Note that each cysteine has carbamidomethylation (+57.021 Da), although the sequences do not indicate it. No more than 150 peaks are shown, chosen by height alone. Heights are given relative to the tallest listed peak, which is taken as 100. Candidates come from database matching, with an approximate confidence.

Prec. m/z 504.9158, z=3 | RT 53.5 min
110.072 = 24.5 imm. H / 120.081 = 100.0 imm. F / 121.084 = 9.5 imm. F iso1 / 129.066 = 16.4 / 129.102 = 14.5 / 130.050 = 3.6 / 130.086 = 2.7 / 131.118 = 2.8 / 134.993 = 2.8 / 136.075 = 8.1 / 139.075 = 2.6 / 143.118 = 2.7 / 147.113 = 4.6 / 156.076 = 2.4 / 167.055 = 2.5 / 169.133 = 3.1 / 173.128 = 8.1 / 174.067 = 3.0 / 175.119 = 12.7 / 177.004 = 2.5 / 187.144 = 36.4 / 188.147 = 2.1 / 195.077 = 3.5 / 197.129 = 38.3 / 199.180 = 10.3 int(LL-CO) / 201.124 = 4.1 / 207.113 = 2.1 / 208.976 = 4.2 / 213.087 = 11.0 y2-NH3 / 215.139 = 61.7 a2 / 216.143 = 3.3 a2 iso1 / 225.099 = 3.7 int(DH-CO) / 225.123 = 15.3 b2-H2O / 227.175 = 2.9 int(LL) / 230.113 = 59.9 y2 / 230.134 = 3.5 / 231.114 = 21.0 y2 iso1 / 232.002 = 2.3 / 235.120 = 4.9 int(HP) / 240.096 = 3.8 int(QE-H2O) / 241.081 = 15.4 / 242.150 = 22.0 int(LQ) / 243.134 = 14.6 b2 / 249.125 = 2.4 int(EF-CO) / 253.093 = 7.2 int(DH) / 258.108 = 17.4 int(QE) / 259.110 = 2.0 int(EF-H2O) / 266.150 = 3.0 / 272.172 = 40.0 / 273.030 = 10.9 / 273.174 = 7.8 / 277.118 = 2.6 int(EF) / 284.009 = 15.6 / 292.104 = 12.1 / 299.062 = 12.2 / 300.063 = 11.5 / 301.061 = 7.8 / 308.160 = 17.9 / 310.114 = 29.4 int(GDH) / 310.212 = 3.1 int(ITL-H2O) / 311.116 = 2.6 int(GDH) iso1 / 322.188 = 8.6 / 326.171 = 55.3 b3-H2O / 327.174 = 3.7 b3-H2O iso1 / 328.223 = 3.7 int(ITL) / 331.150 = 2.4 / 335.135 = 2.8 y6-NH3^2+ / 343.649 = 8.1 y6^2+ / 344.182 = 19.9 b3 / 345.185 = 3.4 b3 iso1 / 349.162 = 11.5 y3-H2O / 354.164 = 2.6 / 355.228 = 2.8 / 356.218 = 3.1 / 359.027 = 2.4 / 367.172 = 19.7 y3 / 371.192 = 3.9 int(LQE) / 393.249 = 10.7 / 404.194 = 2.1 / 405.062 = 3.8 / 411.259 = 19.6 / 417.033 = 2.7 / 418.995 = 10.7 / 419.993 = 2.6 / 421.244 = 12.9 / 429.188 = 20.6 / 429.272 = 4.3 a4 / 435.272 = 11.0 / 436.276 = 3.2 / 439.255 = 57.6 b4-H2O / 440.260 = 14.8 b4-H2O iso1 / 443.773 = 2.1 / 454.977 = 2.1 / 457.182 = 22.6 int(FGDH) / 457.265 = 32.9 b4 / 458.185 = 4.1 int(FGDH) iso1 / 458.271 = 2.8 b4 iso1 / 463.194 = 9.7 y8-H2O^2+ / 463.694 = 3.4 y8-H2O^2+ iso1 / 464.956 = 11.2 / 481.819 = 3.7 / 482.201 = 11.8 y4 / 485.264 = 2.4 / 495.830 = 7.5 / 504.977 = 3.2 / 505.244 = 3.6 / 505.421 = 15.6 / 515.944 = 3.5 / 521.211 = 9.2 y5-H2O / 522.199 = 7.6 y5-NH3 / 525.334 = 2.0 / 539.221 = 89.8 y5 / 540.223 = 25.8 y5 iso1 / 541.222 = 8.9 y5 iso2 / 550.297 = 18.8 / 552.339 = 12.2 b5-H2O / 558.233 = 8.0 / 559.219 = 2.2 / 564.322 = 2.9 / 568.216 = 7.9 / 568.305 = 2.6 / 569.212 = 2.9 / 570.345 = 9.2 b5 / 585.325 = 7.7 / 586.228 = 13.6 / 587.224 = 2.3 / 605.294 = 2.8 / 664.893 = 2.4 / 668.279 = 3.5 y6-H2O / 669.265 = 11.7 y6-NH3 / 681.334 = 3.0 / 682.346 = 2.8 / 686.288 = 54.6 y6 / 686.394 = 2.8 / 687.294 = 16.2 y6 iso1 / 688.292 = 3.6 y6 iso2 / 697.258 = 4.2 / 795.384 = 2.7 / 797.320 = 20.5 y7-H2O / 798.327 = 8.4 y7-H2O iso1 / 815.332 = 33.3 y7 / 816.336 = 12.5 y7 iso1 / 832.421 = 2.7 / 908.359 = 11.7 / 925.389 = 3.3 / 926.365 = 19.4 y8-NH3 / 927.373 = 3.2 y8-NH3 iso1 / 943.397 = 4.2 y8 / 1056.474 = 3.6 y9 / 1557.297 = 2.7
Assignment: EITLLQEFGDHPN
Reliability: 0.99
Elemental formula: C67H101N17O23; Mass error: -0.0 ppm; Explained intensity: 63%; From protein: Mitogen-activated protein kinase 15 (MAPK15, Q8TD08); Species: Homo sapiens; Measured neutral mass: 1511.726 Da; Order taken from the database: E1-I2, P12-N13

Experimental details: The sample is from Homo sapiens. Fragmentation technique: HCD.